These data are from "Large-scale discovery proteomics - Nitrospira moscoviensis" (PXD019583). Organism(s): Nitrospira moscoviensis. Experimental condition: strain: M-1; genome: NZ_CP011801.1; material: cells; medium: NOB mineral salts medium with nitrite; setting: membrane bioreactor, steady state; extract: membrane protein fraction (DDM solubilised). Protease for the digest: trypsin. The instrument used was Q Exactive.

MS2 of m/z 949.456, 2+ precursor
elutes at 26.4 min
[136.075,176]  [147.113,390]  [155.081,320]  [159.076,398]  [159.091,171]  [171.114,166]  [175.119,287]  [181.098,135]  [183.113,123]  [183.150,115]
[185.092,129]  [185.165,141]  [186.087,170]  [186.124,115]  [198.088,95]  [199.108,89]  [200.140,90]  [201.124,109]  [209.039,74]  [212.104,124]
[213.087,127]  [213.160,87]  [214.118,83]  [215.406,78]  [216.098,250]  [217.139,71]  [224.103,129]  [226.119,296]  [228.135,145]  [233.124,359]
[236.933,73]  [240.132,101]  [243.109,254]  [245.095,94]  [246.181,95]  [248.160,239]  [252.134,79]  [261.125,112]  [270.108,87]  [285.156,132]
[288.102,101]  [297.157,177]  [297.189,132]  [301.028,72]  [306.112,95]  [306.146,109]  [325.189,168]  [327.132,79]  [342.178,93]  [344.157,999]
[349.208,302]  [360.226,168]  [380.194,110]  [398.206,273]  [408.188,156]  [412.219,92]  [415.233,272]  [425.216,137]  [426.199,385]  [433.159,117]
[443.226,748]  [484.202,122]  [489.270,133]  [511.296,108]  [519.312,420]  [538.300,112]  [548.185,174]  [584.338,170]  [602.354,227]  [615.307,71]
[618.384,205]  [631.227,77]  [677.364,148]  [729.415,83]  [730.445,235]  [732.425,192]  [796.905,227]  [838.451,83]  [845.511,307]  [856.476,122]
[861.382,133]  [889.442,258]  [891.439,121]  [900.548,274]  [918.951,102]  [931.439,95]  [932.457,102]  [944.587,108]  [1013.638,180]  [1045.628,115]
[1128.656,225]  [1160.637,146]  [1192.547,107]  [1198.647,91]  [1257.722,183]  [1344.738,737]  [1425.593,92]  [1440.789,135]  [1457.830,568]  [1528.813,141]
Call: ASM(+15.99)PGMM(+15.99)DTVLNVGLTTK, probability 0.65; or ASM(+15.99)PGM(+15.99)MDTVLNVGLTTK, probability 0.30
From protein: Pyruvate, phosphate dikinase (ppdK, A0A0K2GF53)
Protein positions: 102-119
Protein's organism: Nitrospira moscoviensis
Neutral mass: 1896.897 Da
Marked peaks, taking the likeliest candidate:
y1 +K 147.113
y2 +T 248.160
y3 +T 349.208
y5 +GL 519.312
y6 +V 618.384
y7 +N 732.425
y8 +L 845.511
y9 +V 944.587
y10 +T 1045.628
y15^2 796.905
b2 +AS 159.076
b3 +M(+15.99) 306.112
y15-CH4SO 1528.813
b3-H2O 288.102